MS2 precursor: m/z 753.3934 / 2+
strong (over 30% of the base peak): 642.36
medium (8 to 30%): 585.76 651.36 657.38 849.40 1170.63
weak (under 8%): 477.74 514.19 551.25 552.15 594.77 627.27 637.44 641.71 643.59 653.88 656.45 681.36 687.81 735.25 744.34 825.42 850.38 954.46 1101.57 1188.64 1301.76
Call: (+229.16)-GEAGIPAEFSIW, 99%
PTMs: a TMT 6/10/11-plex tag on the N-terminus | Elemental formula: C68[13C]4H105N14[15N]O20 | Calculated monoisotopic mass: 1504.7765 Da | Mass error: -2.8 ppm | Share of listed intensity explained: 34% | Protein's organism: Rattus norvegicus | Order not shown by the fragments: G1-I5, P6-A7
Assigned peaks:
657.38	b5
681.36	y5
744.34	parent-H2O^2
825.42	b7
849.40	y7
850.38	y7 isotope
954.46	b8
1101.57	b9
1170.63	b10-H2O
1188.64	b10
1301.76	b11

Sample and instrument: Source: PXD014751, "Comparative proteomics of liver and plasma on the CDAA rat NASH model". Sampled organism(s): Rattus norvegicus. Sample details: strain: Han Wistar (RjHan:WI); time: 12 weeks on diet; diet: CDAA and CSAA animals mixed in one TMT plex. Digested with trypsin. The instrument was Orbitrap Fusion Lumos, and the fragmentation method was CID. Fragment tolerance: 0.5 m/z.